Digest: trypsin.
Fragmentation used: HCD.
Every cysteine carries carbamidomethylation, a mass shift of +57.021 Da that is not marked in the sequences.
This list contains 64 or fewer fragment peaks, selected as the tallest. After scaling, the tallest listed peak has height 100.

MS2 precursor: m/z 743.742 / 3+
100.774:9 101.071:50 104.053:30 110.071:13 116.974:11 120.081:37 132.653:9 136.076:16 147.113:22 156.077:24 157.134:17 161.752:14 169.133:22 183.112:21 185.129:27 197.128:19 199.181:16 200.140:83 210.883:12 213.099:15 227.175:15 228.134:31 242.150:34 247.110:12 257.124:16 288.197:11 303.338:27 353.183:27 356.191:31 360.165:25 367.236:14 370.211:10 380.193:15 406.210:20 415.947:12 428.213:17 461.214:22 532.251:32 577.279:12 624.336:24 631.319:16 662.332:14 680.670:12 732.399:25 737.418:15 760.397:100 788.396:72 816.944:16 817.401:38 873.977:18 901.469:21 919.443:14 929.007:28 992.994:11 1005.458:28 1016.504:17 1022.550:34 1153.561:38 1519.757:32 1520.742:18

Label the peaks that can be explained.
147.11  y1 +K
406.21  y3 +CV
788.40  y7
901.47  y8 +I
1016.50  y9 +D
1153.56  y10 +H
577.28  y10(2+)
662.33  y12(2+) +GL
760.40  y14(2+) +PV
816.94  y15(2+) +L
228.13  b2 +NL
356.19  b3 +Q
929.01  y17-17(2+)
200.14  a2
101.07  imm. Q
110.07  imm. H

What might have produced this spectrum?
NLQQLLPVGLHDIPGIDCVK
P(correct): 0.99

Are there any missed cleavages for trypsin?
Missed sites: 0.

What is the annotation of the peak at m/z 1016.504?
The ion y9 gives the peak at m/z 1016.504; it corresponds to the last 9 residues (DIPGIDCVK), charge 1+.

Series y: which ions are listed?
y1, y3, y7, y8, y9, y10, y12, y14 and y15.

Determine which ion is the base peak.
You are looking at y14(2+) at m/z 760.397, which corresponds to the last 14 residues (PVGLHDIPGIDCVK), charge 2+.